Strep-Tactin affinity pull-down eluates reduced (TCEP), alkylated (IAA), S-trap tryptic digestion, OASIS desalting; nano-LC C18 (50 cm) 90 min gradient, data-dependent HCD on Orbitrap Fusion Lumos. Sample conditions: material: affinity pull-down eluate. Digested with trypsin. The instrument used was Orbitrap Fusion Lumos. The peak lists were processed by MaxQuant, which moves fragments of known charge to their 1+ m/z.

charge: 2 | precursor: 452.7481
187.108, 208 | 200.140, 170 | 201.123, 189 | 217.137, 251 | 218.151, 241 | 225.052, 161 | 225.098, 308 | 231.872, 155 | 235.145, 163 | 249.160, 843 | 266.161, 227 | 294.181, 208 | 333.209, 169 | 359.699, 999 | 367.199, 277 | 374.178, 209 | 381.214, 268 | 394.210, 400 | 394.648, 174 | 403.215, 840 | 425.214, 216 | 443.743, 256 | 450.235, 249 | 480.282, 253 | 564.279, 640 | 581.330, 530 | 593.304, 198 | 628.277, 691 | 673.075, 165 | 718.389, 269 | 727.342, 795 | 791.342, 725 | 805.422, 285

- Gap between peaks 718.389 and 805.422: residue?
  Delta = 87.033; match: serine (S) (residue mass 87.032).

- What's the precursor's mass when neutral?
  Multiplying (m/z − 1.00728) by 2 gives a neutral mass of 903.482 Da.

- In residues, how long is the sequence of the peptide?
  8 residues long.

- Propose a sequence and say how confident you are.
  VSHTVSFK
Reliability: 0.99
Runners-up: -

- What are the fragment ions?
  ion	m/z
y6^2	359.70
y7^2	403.22
y5	581.33
y7-H2O^2	394.21
SH internal	225.10
y7	805.42
y6	718.39
y3	381.21
prec-H2O^2	443.74
y4	480.28
b4	425.21
b2	187.11
y2	294.18
b6-H2O	593.30
TV internal	201.12